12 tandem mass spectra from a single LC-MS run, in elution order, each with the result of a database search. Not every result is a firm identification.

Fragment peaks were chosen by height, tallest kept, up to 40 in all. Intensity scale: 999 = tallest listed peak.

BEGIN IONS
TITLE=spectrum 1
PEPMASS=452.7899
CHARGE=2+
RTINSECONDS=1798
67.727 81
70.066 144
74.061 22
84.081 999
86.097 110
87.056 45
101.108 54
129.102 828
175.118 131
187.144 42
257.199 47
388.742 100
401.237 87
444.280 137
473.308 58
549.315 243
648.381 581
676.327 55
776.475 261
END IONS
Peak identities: 175.118 y1 +R | 549.315 y4 +FVQ | 648.381 y5 +V | 776.475 y6 +K | 388.742 y6^2+ | 257.199 b2 +KK | 101.108 a1 | 444.280 precursor-NH3^2+ | 84.081 imm. K-NH3
Potential peptides: {"KKVFVQR": "85%"}

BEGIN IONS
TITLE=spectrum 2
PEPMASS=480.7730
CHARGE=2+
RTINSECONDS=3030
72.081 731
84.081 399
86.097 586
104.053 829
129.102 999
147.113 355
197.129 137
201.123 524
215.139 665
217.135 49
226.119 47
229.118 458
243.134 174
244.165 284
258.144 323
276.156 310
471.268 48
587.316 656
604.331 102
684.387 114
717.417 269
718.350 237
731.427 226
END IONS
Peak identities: 147.113 y1 +K | 244.165 y2 +P | 604.331 y5 +RGM[+15.9949] | 717.417 y6 +L | 129.102 y1-H2O | 84.081 imm. K-NH3 | 86.097 imm. L/I | 104.053 imm. M
Potential peptides: {"RSLRGM[+15.9949]PK": "80%"}

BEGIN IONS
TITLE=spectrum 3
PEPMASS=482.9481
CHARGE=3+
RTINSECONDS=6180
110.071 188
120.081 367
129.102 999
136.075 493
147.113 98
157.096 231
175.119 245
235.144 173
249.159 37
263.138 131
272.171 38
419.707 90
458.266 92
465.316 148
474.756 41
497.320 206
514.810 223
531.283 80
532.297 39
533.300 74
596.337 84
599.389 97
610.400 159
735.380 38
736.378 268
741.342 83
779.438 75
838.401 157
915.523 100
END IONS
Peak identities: 147.113 y1 +K | 915.523 y9 | 458.266 y9^2+ | 514.810 y10^2+ +L | 596.337 y11^2+ +Y | 157.096 b2 +GV | 129.102 a2 | 235.144 internal VY-CO | 263.138 internal VY | 136.075 imm. Y
Potential peptides: {"GVVYLGAGKVEVQK": "90%"}

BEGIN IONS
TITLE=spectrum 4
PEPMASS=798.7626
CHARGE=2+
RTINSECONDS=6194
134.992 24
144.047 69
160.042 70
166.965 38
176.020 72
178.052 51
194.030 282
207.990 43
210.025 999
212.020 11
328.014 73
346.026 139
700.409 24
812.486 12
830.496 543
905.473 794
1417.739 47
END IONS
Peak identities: no assignments
Potential peptides: none found

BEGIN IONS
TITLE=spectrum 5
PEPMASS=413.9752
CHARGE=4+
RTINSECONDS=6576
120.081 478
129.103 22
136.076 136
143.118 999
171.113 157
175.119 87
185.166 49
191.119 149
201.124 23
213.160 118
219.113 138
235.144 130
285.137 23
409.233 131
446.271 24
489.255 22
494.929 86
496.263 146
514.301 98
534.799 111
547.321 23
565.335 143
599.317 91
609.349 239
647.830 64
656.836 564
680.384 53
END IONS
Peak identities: 175.119 y1 +R | 446.271 y4 +SAI | 547.321 y5 +T | 534.799 y9^2+ | 599.317 y10^2+ +E | 656.836 y11^2+ +D | 494.929 y13^3+ +GL | 171.113 b2 +GL | 647.830 b12^2+ | 143.118 a2
Potential peptides: {"GLGLDEVREHTSAIR": "85%", "GLGLEDVREHTSAIR": "10%"}

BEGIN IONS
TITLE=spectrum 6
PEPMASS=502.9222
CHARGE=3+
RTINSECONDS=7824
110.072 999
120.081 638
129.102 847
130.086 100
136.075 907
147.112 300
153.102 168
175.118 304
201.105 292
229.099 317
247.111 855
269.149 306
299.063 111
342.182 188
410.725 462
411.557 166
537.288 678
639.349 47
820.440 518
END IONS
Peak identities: no assignments
Potential peptides: no peptide assigned

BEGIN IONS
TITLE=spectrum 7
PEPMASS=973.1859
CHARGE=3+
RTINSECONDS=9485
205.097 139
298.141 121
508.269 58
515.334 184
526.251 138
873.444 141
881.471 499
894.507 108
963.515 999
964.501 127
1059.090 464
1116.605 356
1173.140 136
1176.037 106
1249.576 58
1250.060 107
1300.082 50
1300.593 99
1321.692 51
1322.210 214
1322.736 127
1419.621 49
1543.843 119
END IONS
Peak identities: 894.507 y9 | 1059.090 y20^2+ | 1116.605 y21^2+ +D | 1173.140 y22^2+ +I | 1321.692 y25^2+ +PAE | 881.471 y25^3+ | 205.097 b2 +GF | 298.141 internal PAE | 526.251 internal PAEID
Potential peptides: {"GFAPAEIDPIGYHAITKLEPADKPAAPK": "60%"}

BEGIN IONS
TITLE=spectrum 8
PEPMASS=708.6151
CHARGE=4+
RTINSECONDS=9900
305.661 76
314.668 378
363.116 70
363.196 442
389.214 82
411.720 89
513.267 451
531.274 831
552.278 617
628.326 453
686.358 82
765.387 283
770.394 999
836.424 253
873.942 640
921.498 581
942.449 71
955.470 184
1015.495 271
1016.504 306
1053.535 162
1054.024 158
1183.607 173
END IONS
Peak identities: 389.214 y3 +NQK | 552.278 y4 +Y | 765.387 y6 +NV | 836.424 y7 +A | 1183.607 y10 +SFL | 873.942 y15^2+ | 955.470 y16^2+ +Y | 1053.535 y18^2+ +PV | 531.274 b5 | 628.326 b6 +P | 314.668 b6^2+ | 363.196 b7^2+ +P | 411.720 b8^2+ +P | 921.498 b9 +V | 513.267 b5-H2O | 305.661 b6-H2O^2+
Potential peptides: {"KAETTPPPVYPESHLSFLANVYNQK as its M+1 isotope": "90%"}

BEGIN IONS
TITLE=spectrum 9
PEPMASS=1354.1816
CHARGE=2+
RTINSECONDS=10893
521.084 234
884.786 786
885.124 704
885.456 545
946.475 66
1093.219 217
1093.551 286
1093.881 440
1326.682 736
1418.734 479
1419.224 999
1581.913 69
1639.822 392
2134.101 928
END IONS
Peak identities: no assignments
Potential peptides: unknown

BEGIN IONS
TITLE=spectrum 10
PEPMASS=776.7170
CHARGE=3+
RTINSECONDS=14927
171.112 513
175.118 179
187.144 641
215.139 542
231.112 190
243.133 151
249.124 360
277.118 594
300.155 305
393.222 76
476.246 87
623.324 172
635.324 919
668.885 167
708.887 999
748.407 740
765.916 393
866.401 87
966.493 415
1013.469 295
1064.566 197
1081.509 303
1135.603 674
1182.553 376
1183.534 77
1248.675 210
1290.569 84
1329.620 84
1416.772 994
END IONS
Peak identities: no assignments
Potential peptides: none found

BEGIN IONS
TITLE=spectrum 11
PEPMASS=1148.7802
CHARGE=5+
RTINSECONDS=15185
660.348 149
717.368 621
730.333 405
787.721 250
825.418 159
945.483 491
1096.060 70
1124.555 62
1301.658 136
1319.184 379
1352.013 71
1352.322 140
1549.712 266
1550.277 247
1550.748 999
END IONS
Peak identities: no assignments
Potential peptides: none found

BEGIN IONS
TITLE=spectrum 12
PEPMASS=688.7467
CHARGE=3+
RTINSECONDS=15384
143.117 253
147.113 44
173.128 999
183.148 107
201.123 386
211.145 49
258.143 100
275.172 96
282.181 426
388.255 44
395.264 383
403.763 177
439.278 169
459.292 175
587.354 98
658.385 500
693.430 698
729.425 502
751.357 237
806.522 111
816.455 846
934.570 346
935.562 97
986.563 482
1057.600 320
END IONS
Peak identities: no assignments
Potential peptides: unknown

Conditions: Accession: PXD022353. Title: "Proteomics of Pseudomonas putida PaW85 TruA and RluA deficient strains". The analysed material came from Pseudomonas putida KT2440. Conditions of this sample: strain: PaW85 (KT2440 isogenic); material: whole cells; genotype: wild type; medium: M9 glucose + casamino acids; time: mid-log phase. Protein cleavage by trypsin. Acquisition was done on LTQ Orbitrap XL.